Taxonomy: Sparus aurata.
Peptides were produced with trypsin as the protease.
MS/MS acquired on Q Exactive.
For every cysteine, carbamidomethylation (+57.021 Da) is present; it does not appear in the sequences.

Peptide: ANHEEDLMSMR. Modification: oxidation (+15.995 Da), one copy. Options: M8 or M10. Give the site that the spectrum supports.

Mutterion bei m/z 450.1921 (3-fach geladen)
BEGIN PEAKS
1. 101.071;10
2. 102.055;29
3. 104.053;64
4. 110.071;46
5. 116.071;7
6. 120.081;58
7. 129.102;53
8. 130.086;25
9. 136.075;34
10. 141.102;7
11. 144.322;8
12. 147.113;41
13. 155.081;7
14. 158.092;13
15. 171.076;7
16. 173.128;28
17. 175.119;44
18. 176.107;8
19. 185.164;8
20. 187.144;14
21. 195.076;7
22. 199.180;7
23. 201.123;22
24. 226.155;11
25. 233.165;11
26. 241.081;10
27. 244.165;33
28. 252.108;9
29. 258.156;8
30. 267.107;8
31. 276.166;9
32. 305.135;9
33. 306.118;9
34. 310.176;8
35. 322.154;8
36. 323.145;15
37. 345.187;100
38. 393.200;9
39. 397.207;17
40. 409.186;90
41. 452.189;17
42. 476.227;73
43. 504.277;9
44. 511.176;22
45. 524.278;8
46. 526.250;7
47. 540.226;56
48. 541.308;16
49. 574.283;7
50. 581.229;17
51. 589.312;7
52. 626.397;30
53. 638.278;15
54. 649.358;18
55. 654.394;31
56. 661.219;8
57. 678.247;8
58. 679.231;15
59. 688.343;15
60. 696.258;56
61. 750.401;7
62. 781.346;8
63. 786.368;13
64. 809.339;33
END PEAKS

The location is M10: ANHEEDLMSM(ox)R. The ion evidence from y2 at 322.154 and y3 at 409.186 matches a modified M10 and not a modification on M8.

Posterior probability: 99%
Peak annotations: 345.187 is y3-64, 409.186 is y3, 476.227 is y4-64, 104.053 is imm(M), 540.226 is y4, 696.258 is b6, 110.071 is imm(H), 175.119 is y1, 809.339 is b7, 102.055 is imm(E), 511.176 is HEED internal, 581.229 is b5, 452.189 is b4, 679.231 is b6-17, 323.145 is b3, 158.092 is a2, 306.118 is b3-17, 305.135 is b3-18, 678.247 is b6-18, 781.346 is a7, 322.154 is y2, 258.156 is y2-64, 589.312 is y5-64